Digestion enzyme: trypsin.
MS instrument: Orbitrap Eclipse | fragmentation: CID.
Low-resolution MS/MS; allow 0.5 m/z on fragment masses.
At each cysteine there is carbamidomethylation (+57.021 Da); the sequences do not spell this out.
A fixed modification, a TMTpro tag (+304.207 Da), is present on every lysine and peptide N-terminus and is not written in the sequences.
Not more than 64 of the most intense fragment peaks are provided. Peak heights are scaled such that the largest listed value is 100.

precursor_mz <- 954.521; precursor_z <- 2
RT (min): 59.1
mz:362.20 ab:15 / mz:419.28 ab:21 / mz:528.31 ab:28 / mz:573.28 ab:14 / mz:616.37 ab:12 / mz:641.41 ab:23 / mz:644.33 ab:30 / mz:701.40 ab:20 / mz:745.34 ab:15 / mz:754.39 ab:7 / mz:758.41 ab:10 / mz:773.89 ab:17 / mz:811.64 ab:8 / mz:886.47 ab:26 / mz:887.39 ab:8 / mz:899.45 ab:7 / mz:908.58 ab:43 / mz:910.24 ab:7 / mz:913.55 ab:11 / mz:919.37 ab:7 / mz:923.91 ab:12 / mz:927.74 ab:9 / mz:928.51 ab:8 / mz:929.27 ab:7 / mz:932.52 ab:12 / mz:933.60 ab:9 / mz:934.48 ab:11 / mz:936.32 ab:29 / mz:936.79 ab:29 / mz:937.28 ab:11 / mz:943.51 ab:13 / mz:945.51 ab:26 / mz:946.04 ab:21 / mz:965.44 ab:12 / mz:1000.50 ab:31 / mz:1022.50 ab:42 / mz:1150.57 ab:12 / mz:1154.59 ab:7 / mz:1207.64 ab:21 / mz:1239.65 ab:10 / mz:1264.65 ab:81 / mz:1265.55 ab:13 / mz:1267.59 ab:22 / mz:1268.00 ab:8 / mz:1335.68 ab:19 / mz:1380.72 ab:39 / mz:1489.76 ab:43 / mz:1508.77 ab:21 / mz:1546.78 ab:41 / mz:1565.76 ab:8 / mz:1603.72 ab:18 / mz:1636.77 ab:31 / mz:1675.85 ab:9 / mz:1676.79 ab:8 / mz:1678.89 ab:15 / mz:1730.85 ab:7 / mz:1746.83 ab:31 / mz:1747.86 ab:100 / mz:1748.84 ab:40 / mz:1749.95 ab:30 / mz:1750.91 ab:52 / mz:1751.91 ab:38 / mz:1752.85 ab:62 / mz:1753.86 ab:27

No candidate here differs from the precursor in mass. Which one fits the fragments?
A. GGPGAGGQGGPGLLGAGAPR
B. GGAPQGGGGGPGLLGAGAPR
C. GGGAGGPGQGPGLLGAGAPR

A - GGPGAGGQGGPGLLGAGAPR. b and y ion matches: 30 for A, 22 for B and 22 for C.

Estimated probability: 99%
Peak assignments:
1264.65  y15
1489.76  y18
908.58  y10
1022.50  y12
1546.78  y19
1380.72  b14
1000.50  b10
1636.77  b18
644.33  b5
528.31  y6
886.47  b8
945.51  p-H2O^2
641.41  y7
1267.59  b13
1207.64  y14
1508.77  b16
419.28  b2
701.40  b6
1335.68  y16
773.89  y19^2
745.34  y18^2
362.20  b1
573.28  b4
943.51  b9
1265.55  y15 iso1
616.37  a5
1150.57  y13
965.44  y11
758.41  b7
1239.65  a13
811.64  y9
887.39  b8 iso1
1565.76  b17
1154.59  b12
754.39  y8